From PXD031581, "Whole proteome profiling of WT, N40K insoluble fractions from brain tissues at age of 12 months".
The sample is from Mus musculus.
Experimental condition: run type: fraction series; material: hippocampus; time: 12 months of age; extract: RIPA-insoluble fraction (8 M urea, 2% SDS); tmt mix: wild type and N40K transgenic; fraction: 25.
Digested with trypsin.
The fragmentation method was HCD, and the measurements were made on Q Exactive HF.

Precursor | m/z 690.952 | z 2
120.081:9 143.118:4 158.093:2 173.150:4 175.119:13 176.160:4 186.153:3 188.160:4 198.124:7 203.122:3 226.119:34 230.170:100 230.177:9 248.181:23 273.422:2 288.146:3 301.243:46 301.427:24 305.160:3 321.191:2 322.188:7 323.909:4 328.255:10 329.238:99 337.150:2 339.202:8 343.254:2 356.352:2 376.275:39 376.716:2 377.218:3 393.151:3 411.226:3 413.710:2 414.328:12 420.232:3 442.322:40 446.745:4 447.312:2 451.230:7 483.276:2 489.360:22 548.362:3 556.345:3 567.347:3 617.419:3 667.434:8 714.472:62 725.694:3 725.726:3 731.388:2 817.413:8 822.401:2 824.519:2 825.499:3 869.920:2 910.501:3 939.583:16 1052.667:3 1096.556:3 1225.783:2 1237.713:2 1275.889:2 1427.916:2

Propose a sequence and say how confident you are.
{"[+229.1629]-VIPQPQIK[+229.1629]": "99%"}

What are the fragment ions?
376.275 (y1), 489.360 (y2), 617.419 (y3), 714.472 (y4), 939.583 (y6), 1052.667 (y7), 329.238 (b1), 442.322 (b2), 667.434 (b4), 825.499 (y5-NH3), 301.243 (a1), 414.328 (a2), 198.124 (PQ-CO internal), 226.119 (PQ internal), 339.202 (IPQ internal), 451.230 (PQPQ internal), 230.170 (intact tag)